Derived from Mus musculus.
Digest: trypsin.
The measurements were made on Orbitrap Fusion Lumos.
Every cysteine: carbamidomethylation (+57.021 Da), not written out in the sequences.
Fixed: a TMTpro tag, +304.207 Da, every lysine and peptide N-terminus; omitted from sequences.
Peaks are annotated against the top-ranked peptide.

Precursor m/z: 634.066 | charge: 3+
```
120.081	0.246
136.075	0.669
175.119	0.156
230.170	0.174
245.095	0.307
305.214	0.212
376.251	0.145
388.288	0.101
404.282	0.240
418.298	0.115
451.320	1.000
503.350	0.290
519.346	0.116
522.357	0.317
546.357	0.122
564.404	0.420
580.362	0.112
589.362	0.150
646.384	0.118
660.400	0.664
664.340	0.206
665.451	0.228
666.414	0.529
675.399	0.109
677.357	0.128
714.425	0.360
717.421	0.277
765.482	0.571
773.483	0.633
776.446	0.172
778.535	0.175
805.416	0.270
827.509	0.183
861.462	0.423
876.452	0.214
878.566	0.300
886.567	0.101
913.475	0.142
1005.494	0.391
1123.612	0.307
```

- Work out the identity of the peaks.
  136.075 = immonium Y, 305.214 = cleaved tag, 404.282 = b1, 451.320 = y1, 503.350 = b2, 564.404 = y2, 665.451 = y3, 666.414 = b3, 765.482 = b4, 778.535 = y4, 878.566 = b5

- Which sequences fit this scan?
  VVYVLPM[+15.9949]LTIK (prob. 0.99)
Likely co-fragmented peptide: GAVGALLVYDIAK (3+, m/z 633.39): 522.357 = y2, 589.362 = b4, 660.400 = b5, 773.483 = b6, 886.567 = b7